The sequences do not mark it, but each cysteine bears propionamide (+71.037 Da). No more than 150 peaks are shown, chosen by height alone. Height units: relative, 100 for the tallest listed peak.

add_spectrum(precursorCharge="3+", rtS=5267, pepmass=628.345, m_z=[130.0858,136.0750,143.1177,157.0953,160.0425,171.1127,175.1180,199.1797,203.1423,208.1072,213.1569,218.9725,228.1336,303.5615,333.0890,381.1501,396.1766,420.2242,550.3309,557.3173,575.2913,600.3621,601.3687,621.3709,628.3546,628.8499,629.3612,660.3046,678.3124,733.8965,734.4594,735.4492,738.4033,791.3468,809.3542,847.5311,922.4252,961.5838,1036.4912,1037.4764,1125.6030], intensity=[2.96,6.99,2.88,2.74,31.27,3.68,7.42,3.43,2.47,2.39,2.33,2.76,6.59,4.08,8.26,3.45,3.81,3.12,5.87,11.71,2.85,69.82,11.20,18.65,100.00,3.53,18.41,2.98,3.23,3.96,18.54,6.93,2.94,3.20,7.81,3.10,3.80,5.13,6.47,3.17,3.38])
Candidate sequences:
* GHPDVATMLNILALVYR	99%
Share of listed intensity explained: 25% | Organism: Bos taurus | Observed mass: 1882.013 Da | Order not fixed by the main ion series: G1-T7, L14-Y16
Peak labels: 621.37 y5, 734.46 y6, 809.35 b8, 175.12 y1, 136.08 Imm-Y, 1036.49 b10, 550.33 y4, 961.58 y8, 396.18 b8-H2O++, 922.43 b9, 678.31 b7, 791.35 b8-H2O, 420.22 y3-NH3, 847.53 y7, 660.30 b7-H2O, 575.29 b11++

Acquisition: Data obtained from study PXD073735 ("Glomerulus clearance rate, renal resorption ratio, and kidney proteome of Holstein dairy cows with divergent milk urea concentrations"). In terms of species, the sample is from Bos taurus. The sample: strain: German Holstein; material: kidney cortex and medulla; medium: total mixed ration, 15% crude protein. The protease here was trypsin. The instrument used was Q Exactive HF.